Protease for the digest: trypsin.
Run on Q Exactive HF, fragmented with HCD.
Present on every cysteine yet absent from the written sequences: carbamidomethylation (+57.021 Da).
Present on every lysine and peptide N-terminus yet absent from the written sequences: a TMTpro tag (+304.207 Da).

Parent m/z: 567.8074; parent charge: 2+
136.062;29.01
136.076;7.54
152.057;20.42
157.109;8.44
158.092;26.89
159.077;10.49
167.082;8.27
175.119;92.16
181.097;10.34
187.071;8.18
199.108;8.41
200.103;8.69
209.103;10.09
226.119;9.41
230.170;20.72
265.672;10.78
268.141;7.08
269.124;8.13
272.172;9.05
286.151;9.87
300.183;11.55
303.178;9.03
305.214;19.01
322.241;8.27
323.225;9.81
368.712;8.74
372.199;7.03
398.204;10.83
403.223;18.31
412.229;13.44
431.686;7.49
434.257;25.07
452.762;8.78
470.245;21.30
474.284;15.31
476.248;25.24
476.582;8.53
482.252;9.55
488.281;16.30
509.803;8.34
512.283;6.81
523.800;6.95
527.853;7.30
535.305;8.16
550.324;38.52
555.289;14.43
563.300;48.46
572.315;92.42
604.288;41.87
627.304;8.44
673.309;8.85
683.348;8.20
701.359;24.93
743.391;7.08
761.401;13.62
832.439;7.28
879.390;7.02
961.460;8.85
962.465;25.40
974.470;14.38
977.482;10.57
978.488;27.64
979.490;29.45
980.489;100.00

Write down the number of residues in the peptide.
It contains 7 residues.

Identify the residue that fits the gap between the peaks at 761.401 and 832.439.
Observed difference: 71.038. Matching residue: alanine (A). Residue mass: 71.037.

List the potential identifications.
EEPTAQR
Estimated confidence: 98%

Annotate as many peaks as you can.
157.109 y_1-H2O, 158.092 y_1-NH3, 175.119 y_1, 286.151 y_2-NH3, 303.178 y_2, 305.214 whole tag, 398.204 internal PTAQ, 434.257 b_1, 535.305 a_2, 555.289 y_5-NH3, 563.300 b_2, 572.315 y_5, 683.348 y_6-H2O, 701.359 y_6, 743.391 b_4-H2O, 761.401 b_4, 832.439 b_5

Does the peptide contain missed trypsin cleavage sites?
It has none.

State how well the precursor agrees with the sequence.
Theory gives m/z 567.8073; the error is then +0.1 ppm.

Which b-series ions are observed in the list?
b1, b2, b4 and b5.

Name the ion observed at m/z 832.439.
m/z: 832.439 | Ion: b_5 | Description: the first 5 residues (EEPTA), charge 1+